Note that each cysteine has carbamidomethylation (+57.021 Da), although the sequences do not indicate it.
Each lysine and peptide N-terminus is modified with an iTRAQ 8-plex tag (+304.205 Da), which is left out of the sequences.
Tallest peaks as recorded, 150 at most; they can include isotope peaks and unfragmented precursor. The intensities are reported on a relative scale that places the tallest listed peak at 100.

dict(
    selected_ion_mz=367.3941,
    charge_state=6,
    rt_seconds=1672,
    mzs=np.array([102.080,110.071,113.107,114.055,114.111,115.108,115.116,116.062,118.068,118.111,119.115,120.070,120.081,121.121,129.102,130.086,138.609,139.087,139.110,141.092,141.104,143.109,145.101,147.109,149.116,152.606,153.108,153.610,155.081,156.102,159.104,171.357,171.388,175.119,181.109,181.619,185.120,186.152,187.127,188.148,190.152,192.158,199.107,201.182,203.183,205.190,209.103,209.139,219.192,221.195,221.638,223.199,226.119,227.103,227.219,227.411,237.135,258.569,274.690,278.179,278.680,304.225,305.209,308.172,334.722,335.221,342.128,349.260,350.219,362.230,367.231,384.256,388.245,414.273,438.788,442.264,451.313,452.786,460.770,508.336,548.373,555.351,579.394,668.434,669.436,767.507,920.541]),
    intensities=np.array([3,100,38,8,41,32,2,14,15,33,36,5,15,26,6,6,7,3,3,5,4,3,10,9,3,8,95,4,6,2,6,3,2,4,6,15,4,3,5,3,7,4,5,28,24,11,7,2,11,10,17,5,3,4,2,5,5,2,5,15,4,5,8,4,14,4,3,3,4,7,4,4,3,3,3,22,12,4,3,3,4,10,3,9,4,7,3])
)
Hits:
#1 HLLVHAPEDKK (prob. 0.95)
Modifications: only the fixed ones; Theoretical neutral mass: 2198.3304 Da; Precursor error: -4.3 ppm; Backbone bonds with an ion: 6 of 10; Protein: ATP-citrate synthase (ACLY, A0A8C2R286); Protein positions: 168-178; Protein's organism: Capra hircus; Order taken from the database: A6-K10
Peaks accounted for:
110.071 → imm(H)
113.107 → reporter
114.111 → reporter
115.108 → reporter
115.116 → reporter
118.111 → reporter
119.115 → reporter
121.121 → reporter
221.638 → b1^2
278.179 → b2^2
278.680 → b2^2+i
305.209 → intact tag
308.172 → VHA internal
334.722 → b3^2
335.221 → b3^2+i
342.128 → PED internal
350.219 → LVH internal
384.256 → b4^2
414.273 → a1
442.264 → b1
451.313 → y1
452.786 → b5^2
555.351 → b2
668.434 → b3
669.436 → b3+i
767.507 → b4

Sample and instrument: The sample was sourced from Capra hircus. Sample details: strain: Anhui white goat; material: ovary; itraq mix: prepubertal and pubertal ovaries. Protease used: trypsin. The measurements were made on Q Exactive HF.